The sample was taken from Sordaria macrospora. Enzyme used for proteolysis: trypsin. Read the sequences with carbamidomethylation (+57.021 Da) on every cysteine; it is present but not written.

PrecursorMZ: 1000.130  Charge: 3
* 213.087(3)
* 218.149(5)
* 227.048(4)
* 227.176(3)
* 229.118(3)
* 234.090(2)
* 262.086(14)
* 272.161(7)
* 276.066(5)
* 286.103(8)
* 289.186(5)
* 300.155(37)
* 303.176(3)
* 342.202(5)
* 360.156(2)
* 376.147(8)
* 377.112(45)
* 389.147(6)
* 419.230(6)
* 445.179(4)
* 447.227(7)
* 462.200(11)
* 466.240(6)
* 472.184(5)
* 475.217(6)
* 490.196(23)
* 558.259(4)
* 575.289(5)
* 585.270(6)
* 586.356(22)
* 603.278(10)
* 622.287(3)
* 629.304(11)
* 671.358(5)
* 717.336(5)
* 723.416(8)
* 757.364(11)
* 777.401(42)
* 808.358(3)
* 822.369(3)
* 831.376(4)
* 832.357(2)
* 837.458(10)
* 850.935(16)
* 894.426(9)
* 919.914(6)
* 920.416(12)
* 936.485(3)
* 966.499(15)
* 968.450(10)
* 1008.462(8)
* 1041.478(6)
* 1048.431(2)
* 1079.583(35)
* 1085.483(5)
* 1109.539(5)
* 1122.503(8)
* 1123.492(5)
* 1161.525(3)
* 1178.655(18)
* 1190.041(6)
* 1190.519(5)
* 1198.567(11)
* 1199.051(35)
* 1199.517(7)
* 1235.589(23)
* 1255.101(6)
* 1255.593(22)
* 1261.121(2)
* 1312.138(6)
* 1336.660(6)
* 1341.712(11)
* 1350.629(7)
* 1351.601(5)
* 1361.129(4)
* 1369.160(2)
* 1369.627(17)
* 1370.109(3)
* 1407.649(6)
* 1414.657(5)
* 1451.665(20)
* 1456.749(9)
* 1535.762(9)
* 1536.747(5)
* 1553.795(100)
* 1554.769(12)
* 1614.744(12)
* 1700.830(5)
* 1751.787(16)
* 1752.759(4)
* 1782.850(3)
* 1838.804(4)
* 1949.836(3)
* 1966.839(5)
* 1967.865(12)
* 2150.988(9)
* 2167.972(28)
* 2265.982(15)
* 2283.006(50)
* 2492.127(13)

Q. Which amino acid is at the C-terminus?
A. The residue is arginine (R).

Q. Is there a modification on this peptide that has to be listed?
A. Modifications to report: none.

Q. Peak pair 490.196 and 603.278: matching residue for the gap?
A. Gap: 113.082 | Match: leucine or isoleucine (L/I) | Residue mass: 113.084

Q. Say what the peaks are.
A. {"303.176": "y2", "466.240": "y3", "629.304": "y4", "757.364": "y5", "894.426": "y6", "1008.462": "y7", "1122.503": "y8", "1235.589": "y9", "1350.629": "y10", "1451.665": "y11", "1614.744": "y12", "1751.787": "y13", "1838.804": "y14", "919.914": "y14^2", "1967.865": "y15", "2167.972": "y17", "2283.006": "y18", "1198.567": "y19^2", "1255.101": "y20^2", "1369.160": "y22^2", "262.086": "b2", "377.112": "b3", "490.196": "b4", "603.278": "b5", "831.376": "b7", "717.336": "y11-H2O^2", "1949.836": "y15-H2O", "2150.988": "y17-NH3", "2265.982": "y18-NH3", "1190.041": "y19-NH3^2", "2492.127": "y20-NH3", "472.184": "b4-H2O", "585.270": "b5-H2O", "234.090": "a2", "462.200": "a4", "575.289": "a5", "342.202": "int DLL", "389.147": "int CDL", "920.416": "y14^2 13C"}

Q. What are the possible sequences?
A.
1. TCDLLLDSIESHYTDLNNHQYYQR	very strong

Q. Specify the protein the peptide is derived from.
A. Eukaryotic translation initiation factor 3 subunit H (SMACR_03033, A0A8S8ZNR9), residues 249 to 272.

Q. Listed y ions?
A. y2, y3, y4, y5, y6, y7, y8, y9, y10, y11, y12, y13, y14, y15, y17, y18, y19, y20 and y22.

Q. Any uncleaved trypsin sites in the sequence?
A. Missed cleavages: none.

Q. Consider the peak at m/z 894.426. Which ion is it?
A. The ion at m/z 894.426 is y6, corresponding to the last 6 residues (HQYYQR), charge 1+.